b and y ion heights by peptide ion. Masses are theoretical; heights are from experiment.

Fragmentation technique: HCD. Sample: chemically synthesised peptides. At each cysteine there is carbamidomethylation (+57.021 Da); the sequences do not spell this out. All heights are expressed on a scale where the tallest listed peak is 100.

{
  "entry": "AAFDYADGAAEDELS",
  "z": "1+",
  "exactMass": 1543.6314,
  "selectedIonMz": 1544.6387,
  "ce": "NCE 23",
  "mass": [405.18, 568.24, 592.25, 639.28, 663.28, 734.32, 754.30, 791.34, 811.33, 882.36, 906.37, 953.40, 977.41, 1082.44, 1140.47, 1197.47, 1255.50, 1326.51, 1402.56, 1439.60],
  "ab": [2, 8, 2, 13, 7, 5, 23, 34, 27, 100, 33, 62, 27, 62, 14, 39, 10, 74, 9, 85],
  "ann": ["b4", "b5", "y5", "b6", "y6", "y7", "b7", "y8", "b8", "b9", "y9", "b10", "y10", "b11", "y11", "b12", "y12", "b13", "y13", "b14"]
}

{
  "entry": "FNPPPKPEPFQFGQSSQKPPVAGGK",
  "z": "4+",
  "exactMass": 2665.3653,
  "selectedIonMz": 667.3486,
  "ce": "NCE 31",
  "mass": [131.08, 147.11, 204.13, 261.16, 262.12, 313.19, 332.19, 359.17, 484.78, 502.76, 528.31, 587.31, 592.33, 620.84, 625.37, 662.67, 694.37, 705.37, 737.72, 758.40, 770.07, 802.43, 802.75, 831.93, 880.46, 968.55, 993.51, 1055.58, 1106.08, 1154.61, 1240.66],
  "ab": [1, 6, 4, 7, 54, 10, 10, 4, 3, 2, 11, 13, 3, 19, 54, 4, 33, 6, 19, 18, 79, 75, 100, 8, 14, 4, 21, 5, 9, 3, 3],
  "ann": ["y3^2", "y1", "y2", "y3", "b2", "y7^2", "y4", "b3", "y10^2", "b9^2", "y6", "y17^3", "y12^2", "y13^2", "y7", "y19^3", "y14^2", "y20^3", "y21^3", "y15^2", "y22^3", "y23^3", "b22^3", "y16^2", "y17^2", "y10", "y19^2", "y11", "y21^2", "y22^2", "y13"]
}

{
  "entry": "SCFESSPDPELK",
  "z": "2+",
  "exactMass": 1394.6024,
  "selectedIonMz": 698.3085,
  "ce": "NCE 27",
  "mass": [147.11, 248.07, 260.20, 349.69, 389.24, 395.14, 486.29, 524.18, 574.78, 601.32, 611.21, 654.79, 698.37, 785.40, 872.44, 910.32, 1001.48, 1136.42, 1148.55, 1249.50],
  "ab": [11, 100, 11, 1, 1, 26, 74, 20, 2, 2, 6, 5, 81, 34, 70, 2, 48, 1, 78, 1],
  "ann": ["y1", "b2", "y2", "y6^2", "y3", "b3", "y4", "b4", "y10^2", "y5", "b5", "y11^2", "y6", "y7", "y8", "b8", "y9", "b10", "y10", "b11"]
}

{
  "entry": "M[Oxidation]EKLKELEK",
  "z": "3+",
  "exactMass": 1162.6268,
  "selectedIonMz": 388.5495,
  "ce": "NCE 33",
  "mass": [147.11, 276.16, 277.09, 323.68, 323.69, 380.23, 389.24, 444.28, 508.80, 518.28, 646.38, 759.46],
  "ab": [100, 30, 4, 9, 9, 19, 41, 11, 7, 54, 31, 17],
  "ann": ["y1", "y2", "b2", "b5^2", "y5^2", "y6^2", "y3", "y7^2", "y8^2", "y4", "y5", "y6"]
}

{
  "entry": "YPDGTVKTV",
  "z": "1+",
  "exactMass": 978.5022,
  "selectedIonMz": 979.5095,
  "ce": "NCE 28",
  "mass": [261.12, 347.23, 376.15, 446.30, 534.22, 604.37, 633.29, 719.39, 761.38, 816.45, 862.43],
  "ab": [4, 32, 5, 11, 25, 31, 52, 9, 100, 19, 39],
  "ann": ["b2", "y3", "b3", "y4", "b5", "y6", "b6", "y7", "b7", "y8", "b8"]
}